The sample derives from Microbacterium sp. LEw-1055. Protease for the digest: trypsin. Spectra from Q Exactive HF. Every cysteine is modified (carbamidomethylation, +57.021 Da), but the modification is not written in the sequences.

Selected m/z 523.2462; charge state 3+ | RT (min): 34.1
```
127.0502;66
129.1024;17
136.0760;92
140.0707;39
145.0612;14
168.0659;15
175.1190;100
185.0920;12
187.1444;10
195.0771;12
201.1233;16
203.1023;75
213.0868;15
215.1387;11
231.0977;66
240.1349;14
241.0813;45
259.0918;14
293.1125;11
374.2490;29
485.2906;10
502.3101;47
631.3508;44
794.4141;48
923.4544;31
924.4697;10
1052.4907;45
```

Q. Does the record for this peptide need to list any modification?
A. No, nothing to report.

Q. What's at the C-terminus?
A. Arginine, i.e. R.

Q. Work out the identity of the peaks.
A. 175.1190 y1 +R, 374.2490 y3 +AK, 502.3101 y4 +Q, 631.3508 y5 +E, 794.4141 y6 +Y, 923.4544 y7 +E, 1052.4907 y8 +E, 485.2906 y4-17, 145.0612 a2, 187.1444 int IT-28, 203.1023 int TE-28, 213.0868 int TE-18, 215.1387 int IT, 231.0977 int TE, 241.0813 int EE-18, 259.0918 int EE, 293.1125 int EY, 136.0760 immonium Y

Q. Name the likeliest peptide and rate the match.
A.
  GDITEEEYEQAKR	firm, 99%

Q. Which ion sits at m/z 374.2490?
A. The identity of the m/z 374.2490 peak is y3: the last 3 residues (AKR), charge 1+.

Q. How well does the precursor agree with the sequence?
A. Since the calculated m/z is 523.2460, the error works out to +0.4 ppm.

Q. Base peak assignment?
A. m/z 175.1190 is labelled y1, which refers to the last residue (R), charge 1+.

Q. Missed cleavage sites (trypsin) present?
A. The chain stayed uncut after K12, which makes 1.